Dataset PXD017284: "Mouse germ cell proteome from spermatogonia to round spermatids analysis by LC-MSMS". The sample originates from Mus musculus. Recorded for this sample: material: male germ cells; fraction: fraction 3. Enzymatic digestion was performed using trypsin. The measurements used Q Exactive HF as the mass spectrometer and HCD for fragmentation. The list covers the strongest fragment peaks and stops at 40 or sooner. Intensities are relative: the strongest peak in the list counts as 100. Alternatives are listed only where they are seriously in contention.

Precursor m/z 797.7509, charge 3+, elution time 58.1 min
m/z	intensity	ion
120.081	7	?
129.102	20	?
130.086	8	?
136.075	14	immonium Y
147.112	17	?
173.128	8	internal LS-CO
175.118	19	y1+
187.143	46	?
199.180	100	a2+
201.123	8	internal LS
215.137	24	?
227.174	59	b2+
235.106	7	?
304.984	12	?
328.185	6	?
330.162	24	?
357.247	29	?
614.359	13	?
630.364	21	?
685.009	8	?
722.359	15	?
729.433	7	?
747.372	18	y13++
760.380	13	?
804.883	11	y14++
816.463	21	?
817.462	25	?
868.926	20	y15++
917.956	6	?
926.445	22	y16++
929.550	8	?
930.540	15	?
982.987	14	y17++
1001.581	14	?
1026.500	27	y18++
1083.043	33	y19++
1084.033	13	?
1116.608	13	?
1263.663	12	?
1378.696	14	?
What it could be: {"LILSLDKDTYEETGLQGRPSR": "90%"}
Monoisotopic mass: 2390.2442 Da
Mass error: -5.5 ppm
Bond coverage: 8 of 20
From protein: Ribonuclease P protein subunit p40 (Rpp40, Q8R1F9)
Organism: Mus musculus
Neutral mass: 2390.231 Da